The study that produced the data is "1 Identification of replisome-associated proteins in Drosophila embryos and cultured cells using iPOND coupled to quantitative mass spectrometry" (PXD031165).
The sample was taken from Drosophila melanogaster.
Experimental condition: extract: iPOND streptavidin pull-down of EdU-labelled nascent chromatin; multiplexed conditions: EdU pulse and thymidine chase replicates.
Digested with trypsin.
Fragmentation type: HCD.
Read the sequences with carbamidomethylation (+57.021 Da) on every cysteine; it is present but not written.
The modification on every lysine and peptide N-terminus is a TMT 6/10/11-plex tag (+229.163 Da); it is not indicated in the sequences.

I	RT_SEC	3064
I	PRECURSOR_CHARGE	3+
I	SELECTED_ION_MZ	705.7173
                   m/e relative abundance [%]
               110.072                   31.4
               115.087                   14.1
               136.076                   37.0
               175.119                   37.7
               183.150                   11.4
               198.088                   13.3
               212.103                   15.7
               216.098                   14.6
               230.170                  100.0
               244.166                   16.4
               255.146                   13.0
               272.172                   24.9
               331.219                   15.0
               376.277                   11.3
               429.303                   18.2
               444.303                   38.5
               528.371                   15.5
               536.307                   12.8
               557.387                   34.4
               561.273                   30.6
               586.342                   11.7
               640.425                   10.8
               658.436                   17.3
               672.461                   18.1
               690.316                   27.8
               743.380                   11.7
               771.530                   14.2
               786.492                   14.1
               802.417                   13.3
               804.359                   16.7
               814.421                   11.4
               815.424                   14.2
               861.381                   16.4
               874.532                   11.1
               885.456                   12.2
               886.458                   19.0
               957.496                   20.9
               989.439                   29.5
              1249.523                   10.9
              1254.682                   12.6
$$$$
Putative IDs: {"TIITQSNTAAAASQQQPR": "99%"}
Modified residues: only the fixed ones | Precursor mass error: +0.8 ppm | Intensity explained: 42% | Backbone bonds with an ion: 10 of 17 | From protein: Negative elongation factor A (Nelf-A, Q86NP2) | Order taken from the database: S6-A10, S13-Q16
Peak assignments:
- 175.12: y1
- 272.17: y2
- 743.38: y6
- 814.42: y7
- 885.46: y8
- 331.22: b1
- 444.30: b2
- 557.39: b3
- 658.44: b4
- 786.49: b5
- 255.15: y2-NH3
- 640.43: b4-H2O
- 230.17: intact tag